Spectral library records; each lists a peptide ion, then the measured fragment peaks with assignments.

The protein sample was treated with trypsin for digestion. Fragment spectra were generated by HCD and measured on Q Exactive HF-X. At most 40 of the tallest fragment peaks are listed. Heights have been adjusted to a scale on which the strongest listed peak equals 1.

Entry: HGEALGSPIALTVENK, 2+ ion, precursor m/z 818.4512
110.073|0.385 (Imm-H)
129.104|0.286 (y1-18)
147.115|0.208 (y1)
169.136|0.394
195.090|0.348 (b2)
197.131|0.263
199.183|0.183
210.029|0.104
261.159|0.304 (y2)
272.128|0.105
306.123|0.118 (b3-18)
324.135|0.223 (b3)
390.204|0.185 (y3)
395.173|0.232 (b4)
426.203|0.100
467.248|0.092 (b10^2)
480.261|0.092 (a5)
489.273|0.126 (y4)
508.258|0.352 (b5)
565.303|0.160
590.325|0.193 (y5)
652.311|0.252 (b7)
673.351|0.197
703.414|0.114 (y6)
705.349|1.000
774.446|0.123 (y7)
775.446|0.199
801.424|0.273
809.443|0.206 (precursor-18^2)
862.450|0.137 (b9)
933.493|0.150 (b10)
984.596|0.216
1046.575|0.135 (b11)
1128.643|0.267 (y11)
1129.628|0.189
1149.570|0.103
1213.565|0.342
1312.768|0.098 (y13)
1375.748|0.112 (b14)
1498.832|0.144 (y15)
How sure: 0.99